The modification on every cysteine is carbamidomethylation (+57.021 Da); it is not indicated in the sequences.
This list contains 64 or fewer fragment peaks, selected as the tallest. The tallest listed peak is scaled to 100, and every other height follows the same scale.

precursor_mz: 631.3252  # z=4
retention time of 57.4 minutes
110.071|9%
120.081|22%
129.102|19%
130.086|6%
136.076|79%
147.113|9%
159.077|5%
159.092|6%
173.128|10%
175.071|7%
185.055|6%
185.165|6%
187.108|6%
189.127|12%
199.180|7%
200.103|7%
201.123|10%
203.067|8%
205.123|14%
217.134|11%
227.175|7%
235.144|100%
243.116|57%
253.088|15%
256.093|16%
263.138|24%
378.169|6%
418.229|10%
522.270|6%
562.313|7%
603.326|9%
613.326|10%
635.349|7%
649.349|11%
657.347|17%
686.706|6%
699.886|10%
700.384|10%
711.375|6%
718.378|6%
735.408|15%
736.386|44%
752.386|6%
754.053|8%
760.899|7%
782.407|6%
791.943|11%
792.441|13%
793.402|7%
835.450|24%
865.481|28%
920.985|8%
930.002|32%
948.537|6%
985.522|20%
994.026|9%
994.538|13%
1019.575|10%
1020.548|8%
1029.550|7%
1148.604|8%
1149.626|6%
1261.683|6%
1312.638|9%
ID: YVDSAQEFIAHLEAIVSSGKTEK
Estimated confidence: secure, 99%
Close rivals: nothing close
Mods: none
Error: +0.7 ppm
Explained intensity: 69%
Bond coverage: 18 of 22
Neutral mass: 2521.272 Da
Order not fixed by the main ion series: Y1-V2, G19-E22
Ions assigned:
110.071|9% immonium H
120.081|22% immonium F
129.102|19% y1-H2O
130.086|6% y1-NH3
136.076|79% immonium Y
147.113|9% y1
159.077|5% int(SA)
159.092|6% ?
173.128|10% ?
175.071|7% int(SS)
185.055|6% int(DS-H2O)
185.165|6% ?
187.108|6% int(VS)
189.127|12% ?
199.180|7% ?
200.103|7% int(AQ)
201.123|10% ?
203.067|8% int(DS)
205.123|14% ?
217.134|11% ?
227.175|7% ?
235.144|100% a2
243.116|57% ?
253.088|15% ?
256.093|16% ?
263.138|24% b2
378.169|6% b3
418.229|10% y8 2+
522.270|6% ?
562.313|7% y5
603.326|9% ?
613.326|10% ?
635.349|7% ?
649.349|11% y6
657.347|17% ?
686.706|6% y19 3+
699.886|10% y13 2+
700.384|10% y13 2+ M+1
711.375|6% ?
718.378|6% y7-H2O
735.408|15% y14 2+
736.386|44% y7
752.386|6% ?
754.053|8% y21 3+
760.899|7% ?
782.407|6% ?
791.943|11% y15 2+
792.441|13% y15 2+ M+1
793.402|7% ?
835.450|24% y8
865.481|28% y16 2+
920.985|8% y17-H2O 2+
930.002|32% y17 2+
948.537|6% y9
985.522|20% y18-NH3 2+
994.026|9% y18 2+
994.538|13% ?
1019.575|10% y10
1020.548|8% y19-H2O 2+
1029.550|7% y19 2+
1148.604|8% y11
1149.626|6% ?
1261.683|6% y12
1312.638|9% ?

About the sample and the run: Recorded for this sample: run type: standard. Precursor fragmentation: HCD. These are synthetic peptides, not a digest.